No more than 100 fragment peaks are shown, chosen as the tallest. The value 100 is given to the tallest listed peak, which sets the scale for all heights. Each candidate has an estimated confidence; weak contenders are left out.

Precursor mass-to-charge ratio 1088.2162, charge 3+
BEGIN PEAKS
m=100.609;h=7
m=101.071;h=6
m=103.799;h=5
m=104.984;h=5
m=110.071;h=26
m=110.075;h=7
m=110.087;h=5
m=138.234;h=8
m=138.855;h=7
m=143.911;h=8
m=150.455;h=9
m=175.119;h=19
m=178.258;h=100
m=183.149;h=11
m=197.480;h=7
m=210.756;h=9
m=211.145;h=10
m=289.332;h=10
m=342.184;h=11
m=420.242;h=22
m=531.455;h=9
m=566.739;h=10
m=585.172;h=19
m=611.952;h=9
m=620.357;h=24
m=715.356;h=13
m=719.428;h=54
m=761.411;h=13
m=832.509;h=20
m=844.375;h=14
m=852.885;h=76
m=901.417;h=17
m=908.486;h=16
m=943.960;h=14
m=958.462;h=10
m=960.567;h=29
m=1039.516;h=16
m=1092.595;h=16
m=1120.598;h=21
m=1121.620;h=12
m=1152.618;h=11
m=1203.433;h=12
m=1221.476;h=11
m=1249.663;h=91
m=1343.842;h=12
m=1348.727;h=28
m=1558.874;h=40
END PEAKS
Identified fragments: 1249.663 y11; 852.885 b12++; 719.428 b4; 1558.874 y14; 960.567 b6; 1348.727 y12; 110.071 H immonium; 620.357 b3; 420.242 b1; 1120.598 b7; 832.509 b5; 175.119 y1; 901.417 b13++; 908.486 y8; 1039.516 y9; 844.375 b12-NH3++; 715.356 b10++; 761.411 y7; 183.149 int. PL-CO; 1152.618 y10; 342.184 int. PLM; 211.145 int. PL; 101.071 Q immonium
Assignment: [TMTpro]-DISVLQC[Carbamidomethyl]HGDC[Carbamidomethyl]DPLVPLMFGSLTVER
Confidence in the match: very strong, 99%
Chemical formula: C135[13C]7H229N35[15N]2O44S3 | Error: +3.4 ppm | Bonds covered: 16 of 25 | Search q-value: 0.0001 | Source protein: Acyl-protein thioesterase 1 (Lypla1, P97823) | Observed mass: 3261.627 Da

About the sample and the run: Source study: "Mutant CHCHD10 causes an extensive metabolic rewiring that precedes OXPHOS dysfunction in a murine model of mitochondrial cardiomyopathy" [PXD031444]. Sample: Mus musculus. Conditions of this sample: material: heart. Digestion of the proteins employed trypsin. These are HCD spectra acquired on Orbitrap Fusion Lumos.